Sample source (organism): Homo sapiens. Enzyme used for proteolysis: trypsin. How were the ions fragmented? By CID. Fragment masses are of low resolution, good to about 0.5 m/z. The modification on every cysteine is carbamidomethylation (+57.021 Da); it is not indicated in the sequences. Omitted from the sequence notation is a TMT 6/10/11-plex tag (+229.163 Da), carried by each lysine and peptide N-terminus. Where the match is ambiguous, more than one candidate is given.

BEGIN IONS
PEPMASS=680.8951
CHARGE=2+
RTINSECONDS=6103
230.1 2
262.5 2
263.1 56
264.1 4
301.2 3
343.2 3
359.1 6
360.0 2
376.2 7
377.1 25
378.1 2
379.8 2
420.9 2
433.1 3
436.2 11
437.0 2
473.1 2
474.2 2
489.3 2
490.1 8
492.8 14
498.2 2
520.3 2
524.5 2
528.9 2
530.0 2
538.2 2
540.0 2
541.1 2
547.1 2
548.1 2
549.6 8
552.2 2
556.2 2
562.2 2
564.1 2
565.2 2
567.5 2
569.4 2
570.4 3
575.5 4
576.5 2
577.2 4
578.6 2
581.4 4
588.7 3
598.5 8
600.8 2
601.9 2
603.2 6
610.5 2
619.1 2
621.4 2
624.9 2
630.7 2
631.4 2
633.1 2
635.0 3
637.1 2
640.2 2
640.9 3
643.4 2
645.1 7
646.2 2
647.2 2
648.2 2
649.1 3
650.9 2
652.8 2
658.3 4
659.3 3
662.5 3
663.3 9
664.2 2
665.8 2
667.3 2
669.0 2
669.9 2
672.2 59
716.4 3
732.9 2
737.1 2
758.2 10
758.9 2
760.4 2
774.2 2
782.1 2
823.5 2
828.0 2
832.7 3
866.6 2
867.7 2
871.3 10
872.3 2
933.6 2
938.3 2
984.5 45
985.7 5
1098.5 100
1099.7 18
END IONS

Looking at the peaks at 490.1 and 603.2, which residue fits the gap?
For a gap of 113.1, the match is leucine or isoleucine (L/I), with residue mass 113.1.

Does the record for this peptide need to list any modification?
No modification to report.

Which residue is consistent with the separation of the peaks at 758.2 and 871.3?
The match is leucine or isoleucine (L/I): gap 113.1, residue mass 113.1.

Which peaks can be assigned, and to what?
263.1 y2
359.1 y3-18
377.1 b1 or y3
490.1 y4
603.2 y5
672.2 precursor-18^2+
716.4 y6
758.2 b5
871.3 b6
872.3 b6 13C
984.5 y9 or b7
1098.5 b8
1099.7 b8 13C

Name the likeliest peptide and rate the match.
FPGNLLLNPF - firm

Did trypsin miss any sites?
No.

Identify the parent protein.
TRPM8 channel-associated factor 1 (TCAF1, Q9Y4C2), residues 379 to 388.

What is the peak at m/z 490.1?
Peak m/z 490.1 -> y4: the last 4 residues (LNPF), charge 1+.

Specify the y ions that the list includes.
y2, y4, y5 and y6.